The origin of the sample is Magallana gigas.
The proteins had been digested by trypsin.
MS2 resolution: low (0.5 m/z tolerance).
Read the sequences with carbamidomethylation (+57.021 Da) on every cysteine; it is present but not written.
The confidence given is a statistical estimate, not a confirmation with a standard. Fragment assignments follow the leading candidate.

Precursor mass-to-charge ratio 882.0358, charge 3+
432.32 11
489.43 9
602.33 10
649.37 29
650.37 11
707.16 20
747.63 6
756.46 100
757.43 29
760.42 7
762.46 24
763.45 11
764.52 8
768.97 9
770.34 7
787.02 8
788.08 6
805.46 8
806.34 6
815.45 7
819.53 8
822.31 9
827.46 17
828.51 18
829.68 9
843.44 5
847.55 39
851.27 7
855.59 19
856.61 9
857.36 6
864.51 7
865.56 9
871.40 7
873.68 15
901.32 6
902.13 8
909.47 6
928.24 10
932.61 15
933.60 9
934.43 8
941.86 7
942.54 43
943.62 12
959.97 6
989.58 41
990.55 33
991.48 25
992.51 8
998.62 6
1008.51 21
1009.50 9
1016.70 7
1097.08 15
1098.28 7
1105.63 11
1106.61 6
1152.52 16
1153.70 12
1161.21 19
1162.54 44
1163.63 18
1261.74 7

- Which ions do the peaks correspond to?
  y4: 432.32
y5 +G: 489.43
y6 +C: 649.37
y7 +I: 762.46
y9 +GL: 932.61
y10 +G: 989.58
y13++ +PYY: 707.16
y14++ +C: 787.02
y18++: 1016.70
y20++ +EC: 1161.21
b12++: 828.51
b15++ +GGL: 941.86
b16++ +I: 998.62
b12-H2O++: 819.53
y6 M+1: 650.37
y7 M+1: 763.45
y9 M+1: 933.60

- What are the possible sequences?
  1. YCECDDTKCPYYGGLICGGLSR | 99%

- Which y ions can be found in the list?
  y4, y5, y6, y7, y9, y10, y13, y14, y18 and y20.